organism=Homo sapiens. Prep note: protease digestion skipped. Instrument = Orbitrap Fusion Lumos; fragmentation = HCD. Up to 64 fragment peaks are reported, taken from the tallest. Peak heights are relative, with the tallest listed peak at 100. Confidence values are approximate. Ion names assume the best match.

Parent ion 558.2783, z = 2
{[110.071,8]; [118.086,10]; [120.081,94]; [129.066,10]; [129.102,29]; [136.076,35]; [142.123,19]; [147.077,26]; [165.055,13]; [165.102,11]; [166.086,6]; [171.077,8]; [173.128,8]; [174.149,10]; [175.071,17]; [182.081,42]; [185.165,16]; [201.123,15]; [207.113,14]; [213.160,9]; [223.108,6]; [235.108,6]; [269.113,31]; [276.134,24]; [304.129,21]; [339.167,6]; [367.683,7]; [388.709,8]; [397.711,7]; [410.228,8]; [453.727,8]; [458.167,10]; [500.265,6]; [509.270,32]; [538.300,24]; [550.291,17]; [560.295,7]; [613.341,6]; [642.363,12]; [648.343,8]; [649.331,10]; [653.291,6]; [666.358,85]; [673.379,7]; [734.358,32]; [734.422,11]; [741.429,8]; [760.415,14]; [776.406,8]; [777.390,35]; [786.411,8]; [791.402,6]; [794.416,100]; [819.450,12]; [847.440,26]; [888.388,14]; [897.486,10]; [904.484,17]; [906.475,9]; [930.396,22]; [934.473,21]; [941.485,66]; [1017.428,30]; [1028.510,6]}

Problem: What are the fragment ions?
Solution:
ion	m/z
y(6)	794.416
imm F	120.081
y(5)	666.358
y(7)	941.485
y(1)	182.081
imm Y	136.076
y(6)-NH3	777.390
b(6)	734.358
y(2)	269.113
b(7)	847.440
a(2)	147.077
y(4)	538.300
internal FQ	276.134
b(8)	934.473
b(3)-H2O	304.129
b(2)	175.071
internal LS	201.123
internal SF-CO	207.113
a(7)	819.450
y(5)-NH3	649.331
a(8)	906.475
y(5)-H2O	648.343
internal LS-CO	173.128
y(6)-H2O++	388.709
y(6)-H2O	776.406
internal FQQR	560.295
b(6)++	367.683
y(6)++	397.711
y(8)	1028.510
internal SF	235.108

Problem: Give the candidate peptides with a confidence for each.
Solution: SSFQQRLSY (99%)

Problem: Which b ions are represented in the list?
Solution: b2, b6, b7 and b8.